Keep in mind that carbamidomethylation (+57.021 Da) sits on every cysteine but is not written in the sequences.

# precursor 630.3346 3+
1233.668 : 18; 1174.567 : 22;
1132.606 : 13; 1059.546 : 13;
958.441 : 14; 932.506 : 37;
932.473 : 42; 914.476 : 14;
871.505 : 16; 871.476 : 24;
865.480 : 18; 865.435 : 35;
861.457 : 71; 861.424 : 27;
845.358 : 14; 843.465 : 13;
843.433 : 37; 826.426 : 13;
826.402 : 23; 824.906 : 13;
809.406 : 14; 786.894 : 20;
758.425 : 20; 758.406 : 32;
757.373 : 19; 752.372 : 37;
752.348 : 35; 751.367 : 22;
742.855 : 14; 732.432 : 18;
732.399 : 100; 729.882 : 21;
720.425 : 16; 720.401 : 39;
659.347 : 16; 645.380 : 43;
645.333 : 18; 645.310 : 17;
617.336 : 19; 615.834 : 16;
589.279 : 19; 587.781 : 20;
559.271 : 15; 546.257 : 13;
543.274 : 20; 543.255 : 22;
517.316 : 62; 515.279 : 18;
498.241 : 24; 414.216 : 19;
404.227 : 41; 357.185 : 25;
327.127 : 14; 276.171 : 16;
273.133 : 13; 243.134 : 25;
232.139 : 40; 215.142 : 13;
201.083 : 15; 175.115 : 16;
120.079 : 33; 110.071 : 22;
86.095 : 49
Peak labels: 276.171 y2 | 404.227 y3 | 517.316 y4 | 645.380 y5 | 732.399 y6 | 861.457 y7 | 932.473 y8 | 1132.606 y10 | 1233.668 y11 | 617.336 y11^2 | 243.134 b2 | 357.185 b3 | 543.255 b4 | 757.373 b6 | 843.433 y7-H2O | 914.476 y8-H2O | 758.406 y13-NH3^2 | 826.402 b7-H2O | 215.142 a2 | 414.216 int. NWI | 86.095 imm(L/I)
Assignment: LENWITSLAESQLQTR (secure)
Molecular formula: C82H133N23O28; Precursor error: +6.8 ppm; Matched intensity: 45%; Bond coverage: 12 of 15; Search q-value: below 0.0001; Protein: Signal transducer and activator of transcription 3 (STAT3, P40763); Location: 263-278; Taxon: Homo sapiens; Residues whose order the peaks leave open: L1-E2, S7-L8, T15-R16

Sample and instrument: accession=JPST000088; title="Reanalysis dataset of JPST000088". Sample organism: Homo sapiens. Cleavage enzyme: trypsin. Spectrometer: TripleTOF 5600.